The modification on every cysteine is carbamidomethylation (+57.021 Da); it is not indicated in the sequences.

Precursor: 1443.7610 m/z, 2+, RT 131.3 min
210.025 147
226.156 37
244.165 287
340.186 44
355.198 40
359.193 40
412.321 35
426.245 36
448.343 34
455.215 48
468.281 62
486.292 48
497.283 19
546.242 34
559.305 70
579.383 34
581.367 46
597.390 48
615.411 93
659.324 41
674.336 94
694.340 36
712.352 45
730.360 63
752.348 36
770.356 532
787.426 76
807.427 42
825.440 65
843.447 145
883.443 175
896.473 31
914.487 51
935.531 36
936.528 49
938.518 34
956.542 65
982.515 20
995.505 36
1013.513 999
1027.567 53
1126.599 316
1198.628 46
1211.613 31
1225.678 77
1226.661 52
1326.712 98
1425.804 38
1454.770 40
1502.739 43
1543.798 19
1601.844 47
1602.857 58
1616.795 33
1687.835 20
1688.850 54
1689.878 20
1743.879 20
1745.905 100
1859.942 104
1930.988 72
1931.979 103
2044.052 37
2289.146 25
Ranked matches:
  LAISTLEDLANGSFQTVIPEIDSLDPK (90%)
Modified residues: none
Chemical formula: C128H208N30O45
Intensity explained: 64%
Bonds covered: 17 of 26
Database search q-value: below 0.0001
Observed mass: 2885.507 Da
Order taken from the database: L1-T5, L6-D8, P19-E20, S23-L24, P26-K27
Fragment matches: 226.16 y2-H2O+; 244.17 y2+; 340.19 int IPE; 359.19 y3+; 455.22 int PEID; 468.28 b5-H2O+; 486.29 b5+; 559.31 y5+; 581.37 b6-H2O+; 674.34 y6+; 787.43 y7+; 825.44 b8-H2O+; 843.45 b8+; 938.52 b9-H2O+; 956.54 b9+; 995.51 y9-H2O+; 1013.51 y9+; 1027.57 b10+; 1126.60 y10+; 1198.63 b12+; 1225.68 y11+; 1326.71 y12+; 1454.77 y13+; 1601.84 y14+; 1602.86 y14+ M+1; 1688.85 y15+; 1743.88 b17-NH3+; 1745.91 y16+; 1859.94 y17+; 1930.99 y18+; 1931.98 y18+ M+1; 2044.05 y19+

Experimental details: The origin of the sample is Pseudomonas aeruginosa PAO1. Sample details: strain: PAO1; material: cell lysate; medium: iron-starvation medium. Proteins were digested with trypsin. Measured on Q Exactive.